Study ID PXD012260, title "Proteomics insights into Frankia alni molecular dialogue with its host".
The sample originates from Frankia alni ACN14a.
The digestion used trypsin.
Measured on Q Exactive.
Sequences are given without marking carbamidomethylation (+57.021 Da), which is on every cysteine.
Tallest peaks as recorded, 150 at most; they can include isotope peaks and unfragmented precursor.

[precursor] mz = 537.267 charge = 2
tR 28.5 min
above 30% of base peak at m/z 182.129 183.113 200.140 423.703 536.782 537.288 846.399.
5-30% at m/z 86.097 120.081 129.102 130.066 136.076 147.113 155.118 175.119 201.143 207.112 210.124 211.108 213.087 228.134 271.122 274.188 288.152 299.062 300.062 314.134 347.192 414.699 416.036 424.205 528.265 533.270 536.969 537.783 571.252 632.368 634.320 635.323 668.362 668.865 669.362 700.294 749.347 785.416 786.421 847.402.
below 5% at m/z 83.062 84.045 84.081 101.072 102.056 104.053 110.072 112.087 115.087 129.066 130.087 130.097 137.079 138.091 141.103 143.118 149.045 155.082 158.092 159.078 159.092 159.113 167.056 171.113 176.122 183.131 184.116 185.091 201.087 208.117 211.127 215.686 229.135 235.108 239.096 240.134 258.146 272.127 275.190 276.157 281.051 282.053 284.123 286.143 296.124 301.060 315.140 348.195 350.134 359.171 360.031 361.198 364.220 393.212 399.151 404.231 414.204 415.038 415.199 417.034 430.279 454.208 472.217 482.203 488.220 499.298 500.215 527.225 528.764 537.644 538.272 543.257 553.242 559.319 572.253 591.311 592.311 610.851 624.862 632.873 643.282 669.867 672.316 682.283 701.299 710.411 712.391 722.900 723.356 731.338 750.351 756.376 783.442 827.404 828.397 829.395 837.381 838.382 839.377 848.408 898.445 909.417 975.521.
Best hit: QVPDTWAEK
How sure: near certain, 99%
Chemical formula: C48H72N12O16
Calculated monoisotopic mass: 1072.5189 Da
Intensity explained: 44%
Bond coverage: 7 of 8
Protein: Electron transfer flavoprotein subunit beta (fixA, Q0RDG6)
Location: 9-17
Organism: Frankia alni
Peaks accounted for: 200.140 a2, 846.399 y7, 423.703 y7(2+), 210.124 b2-H2O, 847.402 y7+i, 634.320 y5, 228.134 b2, 749.347 y6, 424.205 y7(2+)+i, 314.134 int PDT, 347.192 y3, 213.087 int PD, 147.113 y1, 129.102 y1-H2O, 211.108 b2-NH3, 414.699 y7-H2O(2+), 528.265 parent-H2O(2+), 201.143 a2+i, 533.270 y4, 571.252 int PDTWA, 700.294 int PDTWAE, 635.323 y5+i, 101.072 a1, 130.087 y1-NH3, 258.146 y2-H2O, 750.351 y6+i, 500.215 int PDTW, 276.157 y2, 185.091 int PD-CO, 828.397 y7-H2O, 528.764 parent-H2O(2+)+i, 296.124 int PDT-H2O, 84.081 imm. K-NH3, 159.092 imm. W, 84.045 imm. E-H2O, 848.408 y7+2i, 909.417 b8-H2O, 359.171 int TWA, 701.299 int PDTWAE+i, 415.199 y7-H2O(2+)+i, 572.253 int PDTWA+i, 102.056 imm. E, 829.395 y7-H2O+i, 201.087 int AE, 348.195 y3+i, 211.127 b2-H2O+i, 731.338 y6-H2O, 315.140 int PDT+i